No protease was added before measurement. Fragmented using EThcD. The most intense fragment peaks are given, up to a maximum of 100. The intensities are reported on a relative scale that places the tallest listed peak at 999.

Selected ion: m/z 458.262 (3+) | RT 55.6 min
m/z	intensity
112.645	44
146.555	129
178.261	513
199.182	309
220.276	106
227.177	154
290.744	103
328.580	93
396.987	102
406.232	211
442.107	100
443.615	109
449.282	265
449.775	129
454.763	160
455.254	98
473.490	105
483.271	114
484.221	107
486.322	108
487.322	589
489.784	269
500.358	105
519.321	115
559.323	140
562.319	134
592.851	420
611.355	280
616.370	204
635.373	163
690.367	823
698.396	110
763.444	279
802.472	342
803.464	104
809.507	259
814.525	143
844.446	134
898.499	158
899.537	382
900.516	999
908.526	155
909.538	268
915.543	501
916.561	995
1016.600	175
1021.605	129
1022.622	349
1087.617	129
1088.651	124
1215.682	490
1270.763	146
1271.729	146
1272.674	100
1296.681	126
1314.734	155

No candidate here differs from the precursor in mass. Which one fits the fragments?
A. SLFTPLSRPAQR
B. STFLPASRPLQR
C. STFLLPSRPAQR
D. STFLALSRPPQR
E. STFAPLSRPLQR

Chosen: C (STFLLPSRPAQR). Matched b, y, c and z ions per candidate: 11 for A, 9 for B, 15 for C, 8 for D and 6 for E.

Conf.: near certain
Ions assigned: c11 (1215.68) | y10^2+ (592.85) | z9+1 (1022.62) | z5 (611.36) | c7 (763.44) | z8+1 (909.54) | y7^2+ (406.23) | c9 (1016.60) | z11^2+ (635.37) | z8^2+ (454.76) | z8 (908.53) | b5 (562.32) | z9 (1021.61) | c10 (1087.62) | y9^2+ (519.32) | z6 (698.40) | z4 (455.25)